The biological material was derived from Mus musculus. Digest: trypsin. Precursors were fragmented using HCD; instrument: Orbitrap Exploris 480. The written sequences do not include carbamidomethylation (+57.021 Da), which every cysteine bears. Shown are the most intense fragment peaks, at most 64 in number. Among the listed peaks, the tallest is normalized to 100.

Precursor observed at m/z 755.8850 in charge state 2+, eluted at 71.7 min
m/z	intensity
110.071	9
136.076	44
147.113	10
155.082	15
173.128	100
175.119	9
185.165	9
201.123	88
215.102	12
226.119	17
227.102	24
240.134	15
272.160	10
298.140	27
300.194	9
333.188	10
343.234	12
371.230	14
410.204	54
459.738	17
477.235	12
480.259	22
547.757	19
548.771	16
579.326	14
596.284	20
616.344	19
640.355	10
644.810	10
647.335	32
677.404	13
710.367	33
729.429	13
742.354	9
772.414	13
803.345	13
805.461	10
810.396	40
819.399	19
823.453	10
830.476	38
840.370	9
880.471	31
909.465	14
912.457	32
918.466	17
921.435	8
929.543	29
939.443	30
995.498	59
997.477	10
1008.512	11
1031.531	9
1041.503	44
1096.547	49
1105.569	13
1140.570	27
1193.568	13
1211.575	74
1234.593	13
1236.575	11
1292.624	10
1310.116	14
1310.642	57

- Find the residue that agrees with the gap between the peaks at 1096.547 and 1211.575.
  Observed 115.028, residue mass 115.027, matched to aspartate (D).

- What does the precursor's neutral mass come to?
  With 1.00728 as the proton mass, (m/z − 1.00728) × 2 = 1509.755 Da.

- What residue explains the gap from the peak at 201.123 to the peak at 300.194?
  A residue mass of 99.068, that of valine (V), matches the observed gap of 99.071.

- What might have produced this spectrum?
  {"SIVDTN[Deamidated]GIMVFGTR": "99%"}

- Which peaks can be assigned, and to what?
  173.128 a2; 175.119 y1; 201.123 b2; 215.102 internal-VD; 300.194 b3; 333.188 y3; 480.259 y4; 579.326 y5; 710.367 y6; 823.453 y7; 880.471 y8; 995.498 y9; 1096.547 y10; 1193.568 y11-H2O; 1211.575 y11; 1292.624 y12-H2O; 1310.642 y12

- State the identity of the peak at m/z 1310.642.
  Peak at m/z 1310.642, assigned y12: the last 12 residues (VDTNGIMVFGTR), charge 1+.